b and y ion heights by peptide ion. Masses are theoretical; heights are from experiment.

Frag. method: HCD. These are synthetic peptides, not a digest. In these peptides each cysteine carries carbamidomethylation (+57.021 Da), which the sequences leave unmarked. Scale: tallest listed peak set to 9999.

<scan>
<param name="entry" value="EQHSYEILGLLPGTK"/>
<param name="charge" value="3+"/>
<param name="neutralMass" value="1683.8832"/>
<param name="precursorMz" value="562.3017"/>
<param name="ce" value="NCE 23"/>
<productMz>314.71 343.22 387.66 399.76 402.23 444.20 456.30 500.74 515.32 529.25 585.79 628.40 642.34 645.26 685.42 774.31 798.51 887.39 911.59 1000.47 1057.49 1170.58</productMz>
<height>100 300 500 1999 2500 1600 200 1400 1600 800 600 1300 100 200 9999 2300 2199 5097 200 300 700 200</height>
<assignment>"y6^2" "y7^2" "b6^2" "y8^2" "y4" "b7^2" "y9^2" "b8^2" "y5" "b9^2" "b10^2" "y6" "b11^2" "b5" "y7" "b6" "y8" "b7" "y9" "b8" "b9" "b10"</assignment>
</scan>

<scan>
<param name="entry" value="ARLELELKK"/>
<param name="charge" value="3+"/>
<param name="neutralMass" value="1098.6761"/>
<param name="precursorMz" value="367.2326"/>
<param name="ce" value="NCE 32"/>
<productMz>147.11 194.65 228.15 235.64 275.21 315.71 341.23 388.29 470.27 517.33 583.36 630.42 712.40</productMz>
<height>1700 400 3200 300 2400 100 2600 1400 9999 1500 1600 300 900</height>
<assignment>"y1" "y3^2" "b2" "b4^2" "y2" "y5^2" "b3" "y3" "b4" "y4" "b5" "y5" "b6"</assignment>
</scan>

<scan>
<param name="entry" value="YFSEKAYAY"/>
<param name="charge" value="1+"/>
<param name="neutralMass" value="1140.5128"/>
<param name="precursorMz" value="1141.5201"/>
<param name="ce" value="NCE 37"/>
<productMz>182.08 253.12 311.14 398.17 527.21 615.31 655.31 726.35</productMz>
<height>900 800 9999 4199 800 700 700 5000</height>
<assignment>"y1" "y2" "b2" "b3" "b4" "y5" "b5" "b6"</assignment>
</scan>

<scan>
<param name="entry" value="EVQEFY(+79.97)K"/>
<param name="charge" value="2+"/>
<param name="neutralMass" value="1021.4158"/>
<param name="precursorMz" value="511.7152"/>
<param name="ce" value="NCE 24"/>
<productMz>147.11 229.12 357.18 390.14 397.66 447.19 486.22 537.21 666.25 794.31 893.38</productMz>
<height>900 2500 800 4899 6601 900 200 9999 8197 3401 300</height>
<assignment>"y1" "b2" "b3" "y2" "y5^2" "y6^2" "b4" "y3" "y4" "y5" "y6"</assignment>
</scan>

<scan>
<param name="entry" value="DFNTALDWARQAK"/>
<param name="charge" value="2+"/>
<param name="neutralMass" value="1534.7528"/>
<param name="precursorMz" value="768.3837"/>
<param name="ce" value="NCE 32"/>
<productMz>147.11 218.15 263.10 346.21 377.15 380.22 437.73 478.19 494.27 502.31 529.79 549.23 573.35 580.31 637.34 659.81 662.31 695.33 710.87 759.43 777.34 874.45 987.54 1058.57 1159.62 1190.56 1273.66 1318.62 1389.65</productMz>
<height>1500 1000 3899 500 2300 300 200 3200 600 1899 1100 1700 2900 1999 3701 200 500 200 2500 9999 300 9101 9701 7001 3501 700 1899 400 800</height>
<assignment>"y1" "y2" "b2" "y3" "b3" "y6^2" "y7^2" "b4" "y8^2" "y4" "y9^2" "b5" "y5" "y10^2" "y11^2" "b11^2" "b6" "b12^2" "y12^2" "y6" "b7" "y7" "y8" "y9" "y10" "b10" "y11" "b11" "b12"</assignment>
</scan>

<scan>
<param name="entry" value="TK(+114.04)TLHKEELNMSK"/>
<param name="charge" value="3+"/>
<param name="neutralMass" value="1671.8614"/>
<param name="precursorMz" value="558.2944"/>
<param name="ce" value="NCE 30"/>
<productMz>147.11 234.14 344.19 348.20 365.19 412.24 445.24 476.76 479.23 489.75 541.29 592.31 597.83 614.82 654.85 665.35 695.38 720.37 721.35 763.89 786.41 850.40 978.49 1115.55</productMz>
<height>1600 1999 1300 400 700 1500 500 1100 600 3401 700 1300 500 1300 1000 9999 1600 700 2199 600 2199 3798 1500 400</height>
<assignment>"y1" "y2" "b2" "b5^2" "y3" "b6^2" "b3" "b7^2" "y4" "y8^2" "b8^2" "y5" "b9^2" "y10^2" "b10^2" "y11^2" "b5" "b11^2" "y6" "b12^2" "y12^2" "y7" "y8" "y9"</assignment>
</scan>

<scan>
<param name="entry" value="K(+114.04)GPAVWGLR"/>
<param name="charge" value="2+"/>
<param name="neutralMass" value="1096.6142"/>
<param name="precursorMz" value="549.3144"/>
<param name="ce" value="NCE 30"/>
<productMz>175.12 288.20 300.17 345.22 397.22 399.73 428.25 468.26 531.30 567.32 630.37 701.41 753.40 798.46 810.43 855.48 923.51</productMz>
<height>1000 200 2500 1800 100 2199 100 600 4599 1500 1999 800 500 9999 100 4899 200</height>
<assignment>"y1" "y2" "b2" "y3" "b3" "y7^2" "y8^2" "b4" "y4" "b5" "y5" "y6" "b6" "y7" "b7" "y8" "b8"</assignment>
</scan>

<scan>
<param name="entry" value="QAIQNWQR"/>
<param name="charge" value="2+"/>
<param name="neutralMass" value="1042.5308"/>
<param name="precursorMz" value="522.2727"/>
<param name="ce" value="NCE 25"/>
<productMz>175.12 200.10 303.18 313.19 366.18 422.72 489.26 603.30 731.36 844.44 915.48</productMz>
<height>3601 3501 2800 3701 3000 1999 3899 9301 9999 7299 1500</height>
<assignment>"y1" "b2" "y2" "b3" "y5^2" "y6^2" "y3" "y4" "y5" "y6" "y7"</assignment>
</scan>

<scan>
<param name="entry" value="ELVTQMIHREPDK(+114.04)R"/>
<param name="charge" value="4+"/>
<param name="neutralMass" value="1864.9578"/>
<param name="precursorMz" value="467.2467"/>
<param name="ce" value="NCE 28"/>
<productMz>175.12 243.13 388.88 417.26 432.56 457.74 475.25 508.93 526.27 541.95 579.65 582.82 629.34 648.34 712.36 758.38 762.89</productMz>
<height>100 400 100 1400 600 1000 1200 9999 2300 3501 100 2199 600 5497 2900 200 2099</height>
<assignment>"y1" "b2" "y8^3" "y2" "y9^3" "y6^2" "y10^3" "y11^3" "y7^2" "y12^3" "y13^3" "y8^2" "y4" "y9^2" "y10^2" "y5" "y11^2"</assignment>
</scan>

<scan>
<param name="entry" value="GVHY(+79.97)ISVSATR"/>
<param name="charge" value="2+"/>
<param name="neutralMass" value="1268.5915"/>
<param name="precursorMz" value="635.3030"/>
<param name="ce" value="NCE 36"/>
<productMz>157.10 175.12 294.16 347.20 434.24 533.30 537.19 548.25 557.26 606.79 620.34 650.27 733.42 737.30 976.45 1113.51</productMz>
<height>200 2400 5097 700 2400 1300 3100 700 9999 400 6098 600 7797 400 7597 700</height>
<assignment>"b2" "y1" "b3" "y3" "y4" "y5" "b4" "b10^2" "y9^2" "y10^2" "y6" "b5" "y7" "b6" "y8" "y9"</assignment>
</scan>

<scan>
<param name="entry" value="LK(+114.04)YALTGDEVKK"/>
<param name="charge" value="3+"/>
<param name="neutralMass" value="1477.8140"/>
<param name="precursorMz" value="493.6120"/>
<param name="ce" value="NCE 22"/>
<productMz>147.11 252.16 275.21 295.67 309.68 338.19 352.21 356.23 374.28 388.71 402.73 445.25 480.77 488.76 503.32 519.29 553.28 562.30 590.33 618.35 666.86 675.37 683.37 703.41 776.41 804.46 861.48 889.50 960.54 976.51 1105.55 1204.62</productMz>
<height>1000 400 500 500 400 1500 800 1300 700 7299 2099 1100 600 200 1300 700 900 7201 5898 2600 400 9999 3999 8100 7597 1100 200 700 200 400 200 700</height>
<assignment>"y1" "y4^2" "y2" "b4^2" "y5^2" "y6^2" "b5^2" "b2" "y3" "y7^2" "b6^2" "y8^2" "y9^2" "b8^2" "y4" "b3" "b9^2" "y10^2" "b4" "y5" "b11^2" "y6" "y11^2" "b5" "y7" "b6" "b7" "y8" "y9" "b8" "b9" "b10"</assignment>
</scan>